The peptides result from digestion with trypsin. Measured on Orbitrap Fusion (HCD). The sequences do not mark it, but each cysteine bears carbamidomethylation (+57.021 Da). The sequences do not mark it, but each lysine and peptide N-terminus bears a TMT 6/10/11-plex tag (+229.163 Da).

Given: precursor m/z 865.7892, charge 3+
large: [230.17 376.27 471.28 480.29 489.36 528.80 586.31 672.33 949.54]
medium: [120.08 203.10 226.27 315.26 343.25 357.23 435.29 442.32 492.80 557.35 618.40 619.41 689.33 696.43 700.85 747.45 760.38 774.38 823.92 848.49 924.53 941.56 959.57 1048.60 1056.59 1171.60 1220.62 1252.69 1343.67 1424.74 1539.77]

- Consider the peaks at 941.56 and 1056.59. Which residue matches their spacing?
  The observed gap, 115.03, agrees with the residue mass of asparagine (N) with deamidation, 115.03.

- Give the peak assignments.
    528.80 b7 2+
  471.28 b6 2+
  230.17 whole tag
  376.27 y1
  672.33 b10 2+
  949.54 y6
  489.36 y2
  586.31 b8 2+
  618.40 y3
  848.49 y5
  747.45 y4
  120.08 imm. F
  774.38 b12 2+
  557.35 b3
  1539.77 y12
  1252.69 y9
  357.23 b4 2+
  941.56 b6
  1056.59 b7
  696.43 b4-NH3
  343.25 b1
  1048.60 y7
  700.85 b11 2+
  1424.74 y11
  315.26 a1
  442.32 b2
  1343.67 b10
  1171.60 b8
  924.53 b6-NH3
  823.92 b13 2+
  203.10 int TT

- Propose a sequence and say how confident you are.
  IVDRIDN(+0.98)DGDGFVTTEELK
Confidence in the match: 0.99
Lower-ranked matches: none found

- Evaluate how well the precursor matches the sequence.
  -0.9 ppm, based on a calculated m/z of 865.7900.

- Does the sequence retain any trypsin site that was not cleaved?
  1 skipped, after R4.

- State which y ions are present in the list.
  y1, y2, y3, y4, y5, y6, y7, y9, y11 and y12.